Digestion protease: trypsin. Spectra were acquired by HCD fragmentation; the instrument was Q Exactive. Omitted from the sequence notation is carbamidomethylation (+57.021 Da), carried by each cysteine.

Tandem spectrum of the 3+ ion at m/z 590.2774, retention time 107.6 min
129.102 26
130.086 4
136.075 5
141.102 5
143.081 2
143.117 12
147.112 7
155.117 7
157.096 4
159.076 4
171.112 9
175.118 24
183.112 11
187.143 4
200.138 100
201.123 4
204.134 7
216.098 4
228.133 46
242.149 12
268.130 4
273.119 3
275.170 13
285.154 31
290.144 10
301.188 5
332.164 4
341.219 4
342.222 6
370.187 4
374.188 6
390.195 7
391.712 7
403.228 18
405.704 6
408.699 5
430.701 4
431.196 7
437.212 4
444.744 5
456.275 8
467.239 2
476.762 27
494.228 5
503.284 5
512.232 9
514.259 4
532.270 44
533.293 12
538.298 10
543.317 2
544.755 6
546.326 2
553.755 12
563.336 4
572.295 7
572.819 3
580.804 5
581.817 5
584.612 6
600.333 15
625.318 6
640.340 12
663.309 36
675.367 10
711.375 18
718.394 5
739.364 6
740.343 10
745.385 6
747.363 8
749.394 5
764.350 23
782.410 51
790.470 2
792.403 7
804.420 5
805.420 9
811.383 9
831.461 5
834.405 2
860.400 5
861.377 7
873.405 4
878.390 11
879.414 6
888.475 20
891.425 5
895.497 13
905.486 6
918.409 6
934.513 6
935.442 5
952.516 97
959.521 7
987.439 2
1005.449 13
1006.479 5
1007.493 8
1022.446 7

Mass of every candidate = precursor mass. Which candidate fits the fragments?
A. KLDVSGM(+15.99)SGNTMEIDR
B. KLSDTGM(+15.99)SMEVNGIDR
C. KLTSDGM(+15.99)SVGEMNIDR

KLDVSGM(+15.99)SGNTMEIDR, option A.

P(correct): 99%
Interpreted peaks: 175.118 is y1+; 273.119 is y2-NH3+; 290.144 is y2+; 332.164 is y5++; 374.188 is b7++; 403.228 is y3+; 408.699 is b8-H2O++; 430.701 is y7-H2O++; 431.196 is y7-NH3++; 437.212 is b9-H2O++; 456.275 is b4+; 494.228 is b10-H2O++; 514.259 is y4-H2O+; 532.270 is y4+; 543.317 is b5+; 544.755 is b11-H2O++; 553.755 is b11++; 584.612 is p-NH3+++; 600.333 is b6+; 663.309 is y5+; 740.343 is b14++; 747.363 is b7+; 764.350 is y6+; 834.405 is b8+; 860.400 is y7-H2O+; 861.377 is y7-NH3+; 873.405 is b9-H2O+; 878.390 is y7+; 891.425 is b9+; 918.409 is y8-NH3+; 935.442 is y8+; 987.439 is b10-H2O+; 1005.449 is b10+; 1022.446 is y9+
Another precursor seems to contribute: NIGIAAHIDAGK [z=2] - 147.112 is y1+; 204.134 is y2+; 228.133 is b2+; 275.170 is y3+; 285.154 is b3+; 390.195 is y4+; 640.340 is y6+; 711.375 is y7+; 782.410 is y8+; 895.497 is y9+; 952.516 is y10+